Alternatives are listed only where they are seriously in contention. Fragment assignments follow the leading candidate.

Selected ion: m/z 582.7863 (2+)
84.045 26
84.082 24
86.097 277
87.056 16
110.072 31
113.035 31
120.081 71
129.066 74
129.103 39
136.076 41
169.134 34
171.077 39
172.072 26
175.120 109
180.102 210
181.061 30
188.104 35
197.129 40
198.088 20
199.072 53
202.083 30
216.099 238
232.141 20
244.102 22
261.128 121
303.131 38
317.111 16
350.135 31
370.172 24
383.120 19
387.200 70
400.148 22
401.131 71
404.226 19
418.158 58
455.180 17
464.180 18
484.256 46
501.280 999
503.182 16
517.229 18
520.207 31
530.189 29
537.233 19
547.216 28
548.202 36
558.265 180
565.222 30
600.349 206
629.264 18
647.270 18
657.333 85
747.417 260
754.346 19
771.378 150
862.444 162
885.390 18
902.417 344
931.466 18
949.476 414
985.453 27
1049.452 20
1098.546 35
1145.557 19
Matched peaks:
175.120,y1
232.141,y2
404.226,y4
501.280,y5
600.349,y6
747.417,y7
862.444,y8
949.476,y9
216.099,b2
303.131,b3
418.158,b4
565.222,b5
387.200,y4-NH3
484.256,y5-NH3
931.466,y9-H2O
198.088,b2-H2O
199.072,b2-NH3
400.148,b4-H2O
401.131,b4-NH3
547.216,b5-H2O
548.202,b5-NH3
647.270,b6-NH3
188.104,a2
537.233,a5
169.134,VP-CO internal
197.129,VP internal
202.083,NS internal
317.111,NSD internal
350.135,SDF internal
464.180,NSDF internal
87.056,Imm-N
120.081,Imm-F
Top candidate: TNSDFVPATGR [0.99]
Molecular formula: C49H77N15O18
Calculated monoisotopic mass: 1163.5571 Da
Precursor error: +0.8 ppm
Matched intensity: 61%
Protein: NADPH-dependent 7-cyano-7-deazaguanine reductase (queF, A0A7H8UGN2)
Residues: 266-276
Protein's organism: Enterobacter cloacae
Observed mass: 1163.558 Da
Stretches of unproven order: T1-N2, A8-T9

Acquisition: Material from Enterobacter cloacae was analysed. Sample conditions: strain: ATCC 23355; material: cell lysate; extract: streptavidin enrichment of click-labelled proteins. The proteins were cleaved with trypsin. The mass spectrometer used for acquisition was Q Exactive Plus. Processing: isotope clusters collapsed and converted to charge 1; other peaks left as measured.